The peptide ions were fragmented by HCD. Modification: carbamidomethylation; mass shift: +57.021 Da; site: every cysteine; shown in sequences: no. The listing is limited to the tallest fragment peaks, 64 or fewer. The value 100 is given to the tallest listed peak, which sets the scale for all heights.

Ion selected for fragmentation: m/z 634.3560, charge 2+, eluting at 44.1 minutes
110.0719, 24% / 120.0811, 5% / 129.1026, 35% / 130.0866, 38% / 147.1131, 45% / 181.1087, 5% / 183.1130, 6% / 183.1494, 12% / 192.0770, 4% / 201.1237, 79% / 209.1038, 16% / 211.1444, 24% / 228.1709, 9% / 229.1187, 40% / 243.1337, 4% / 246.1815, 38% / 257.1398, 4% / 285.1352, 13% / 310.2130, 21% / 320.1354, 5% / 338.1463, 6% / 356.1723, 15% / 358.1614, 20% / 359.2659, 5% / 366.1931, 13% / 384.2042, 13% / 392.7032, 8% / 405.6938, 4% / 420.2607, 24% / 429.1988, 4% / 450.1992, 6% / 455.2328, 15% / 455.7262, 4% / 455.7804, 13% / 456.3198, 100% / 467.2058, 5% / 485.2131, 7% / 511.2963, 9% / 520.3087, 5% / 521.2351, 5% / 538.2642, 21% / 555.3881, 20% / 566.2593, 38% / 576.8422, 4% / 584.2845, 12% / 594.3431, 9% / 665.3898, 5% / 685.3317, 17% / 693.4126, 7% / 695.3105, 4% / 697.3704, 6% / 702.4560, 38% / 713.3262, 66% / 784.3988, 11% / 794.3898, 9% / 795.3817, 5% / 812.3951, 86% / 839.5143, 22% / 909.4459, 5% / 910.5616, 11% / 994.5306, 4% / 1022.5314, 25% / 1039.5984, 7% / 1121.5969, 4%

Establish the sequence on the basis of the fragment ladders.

For precursor m/z 634.3560 and charge 2+: neutral mass 1266.697 Da.

Take water plus a proton (19.018) as the start and read the y series from the C-terminus:
y1 147.1131: +128.0953 = K
y2 246.1815: +99.0684 = V
y3 359.2659: +113.0844 = L/I
y4 456.3198: +97.0539 = P
y5 555.3881: +99.0683 = V
y6 702.4560: +147.0679 = F
y7 839.5143: +137.0583 = H
y9 1039.5984: +200.0841 = tentatively A + E, order unknown
What is left from the last y ion to MH+: 228.11 = tentatively D + L/I, or E + V, or M + P, order unknown

b ladder as read from the N-terminus, with a proton (1.007) as the base:
b2 229.1187: +228.1114 = tentatively D + L/I, or E + V, or M + P, order unknown
b3 358.1614: +129.0427 = E
b4 429.1988: +71.0374 = A
b5 566.2593: +137.0605 = H
b6 713.3262: +147.0669 = F
b7 812.3951: +99.0689 = V
b8 909.4459: +97.0508 = P
b9 1022.5314: +113.0855 = L/I
b10 1121.5969: +99.0655 = V
The gap from the last b ion to the whole peptide (MH+, less water) is 128.10, which corresponds to K

Together the steps give (228.1114 Da)EAHFVPLVK, with each open stretch written as its mass. Any L could be I.

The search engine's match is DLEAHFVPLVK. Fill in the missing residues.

228.1114 = DL (calculated 228.111)
Its calculated mass is 1266.697 Da, and the precursor gives 1266.697.

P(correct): 0.99
Fragment assignments: 456.3198: y4, 812.3951: b7, 201.1237: a2, 713.3262: b6, 147.1131: y1, 229.1187: b2, 246.1815: y2, 130.0866: y1-NH3, 702.4560: y6, 566.2593: b5, 129.1026: y1-H2O, 1022.5314: b9, 211.1444: internal-PL, 110.0719: imm H, 420.2607: y7^2, 839.5143: y7, 310.2130: internal-VPL, 538.2642: a5, 358.1614: b3, 555.3881: y5, 685.3317: a6, 209.1038: internal-AH, 455.2328: b8^2, 356.1723: internal-AHF, 455.7804: y8^2, 285.1352: internal-HF, 384.2042: internal-HFV, 183.1494: internal-PL-CO, 784.3988: a7, 511.2963: y9-H2O^2, 228.1709: y2-H2O, 794.3898: b7-H2O, 1039.5984: y9, 485.2131: internal-EAHF, 338.1463: internal-EAH, 181.1087: internal-AH-CO, 120.0811: imm F, 320.1354: internal-EAH-H2O, 909.4459: b8, 359.2659: y3, 576.8422: y10^2, 994.5306: a9, 257.1398: internal-HF-CO, 243.1337: internal-LE, 429.1988: b4, 695.3105: b6-H2O, 1121.5969: b10